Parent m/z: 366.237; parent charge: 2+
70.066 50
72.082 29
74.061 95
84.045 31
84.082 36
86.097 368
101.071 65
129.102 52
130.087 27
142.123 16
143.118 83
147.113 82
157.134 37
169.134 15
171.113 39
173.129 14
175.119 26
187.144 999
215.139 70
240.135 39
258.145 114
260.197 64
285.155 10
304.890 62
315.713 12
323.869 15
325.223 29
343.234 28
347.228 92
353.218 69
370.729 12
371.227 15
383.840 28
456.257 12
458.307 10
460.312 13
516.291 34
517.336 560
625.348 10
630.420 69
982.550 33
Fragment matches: a1+ 74.06 | imm K-NH3 84.08 | imm L/I 86.10 | y1-H2O+ 129.10 | y1-NH3+ 130.09 | LG-CO internal 143.12 | y1+ 147.11 | LG internal 171.11 | a2+ 187.14 | b2+ 215.14 | GLS-H2O internal 240.14 | GLS internal 258.15 | y2+ 260.20 | y6++ 315.71 | y3+ 347.23 | LGLS internal 371.23 | y4+ 460.31 | y5+ 517.34 | y6+ 630.42
Best match: TLGLSIK (95%)
Formula: C33H62N8O10 | Monoisotopic mass: 730.4589 Da | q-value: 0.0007 | Protein match: Plasma membrane ATPase (SMACR_02399, A0A8S8ZI81) | Protein's organism: Sordaria macrospora | Observed mass: 730.459 Da | Order not fixed by the main ion series: none

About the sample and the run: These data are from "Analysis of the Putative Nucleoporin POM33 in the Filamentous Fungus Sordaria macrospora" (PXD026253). Sample organism: Sordaria macrospora. The study asks which proteins interact with the putative nucleoporin POM33 in Sordaria macrospora, and whether it anchors the STRIPAK complex. TagRFP-T pulldowns from a POM33-TagRFP-T complemented deletion strain were compared with a free TagRFP-T control strain, with three biological replicates in two independent experiments, followed by label-free quantification. Sample details: material: mycelium; medium: biomalt maize medium (BMM), liquid; time: 3 days growth; extract: anti-TagRFP-T pulldown, in-gel tryptic digest. The protein sample was treated with trypsin for digestion. For these measurements the instrument was Q Exactive HF. Processing: isotope clusters collapsed and converted to charge 1; other peaks left as measured.